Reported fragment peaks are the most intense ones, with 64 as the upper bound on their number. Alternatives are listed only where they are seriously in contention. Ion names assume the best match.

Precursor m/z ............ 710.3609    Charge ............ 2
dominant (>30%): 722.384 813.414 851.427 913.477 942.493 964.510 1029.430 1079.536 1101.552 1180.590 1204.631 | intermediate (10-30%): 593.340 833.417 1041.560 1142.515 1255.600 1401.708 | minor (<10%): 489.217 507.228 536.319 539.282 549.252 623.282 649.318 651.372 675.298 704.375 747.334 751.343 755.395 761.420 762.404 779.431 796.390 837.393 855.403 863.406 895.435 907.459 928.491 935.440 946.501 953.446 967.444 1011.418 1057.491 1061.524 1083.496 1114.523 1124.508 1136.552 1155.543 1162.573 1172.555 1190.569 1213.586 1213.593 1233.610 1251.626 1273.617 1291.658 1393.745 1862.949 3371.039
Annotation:
m/z 942.493: y7
m/z 1204.631: y9
m/z 1029.430: b8-H2O
m/z 1041.560: y8
m/z 1142.515: b9-H2O
m/z 1255.600: b10-H2O
m/z 651.372: y5
m/z 779.431: y6
m/z 762.404: y6-NH3
m/z 761.420: y6-H2O
m/z 751.343: b6-H2O
m/z 1291.658: y10
m/z 623.282: b5-H2O
m/z 1273.617: b10
Sequences that fit:
- QSYVYQYDLLK: near certain, 99%
Monoisotopic mass: 1418.7082 Da
Precursor mass error: -0.7 ppm
Cleavages seen: 7 of 10
Protein match: Pyruvate:ferredoxin oxidoreductase (pfo, Q183B6)
Residues: 491-501
Measured neutral mass: 1418.707 Da
Residues whose order the peaks leave open: Y7-L10

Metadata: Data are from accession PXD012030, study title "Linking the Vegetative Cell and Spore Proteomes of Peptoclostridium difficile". Sample species: Clostridioides difficile 630. The sample: strain: 630; method: 15N metabolic labelling; ZIC-HILIC fractionation; nanoLC FT-ICR MS/MS. Proteolysis: trypsin.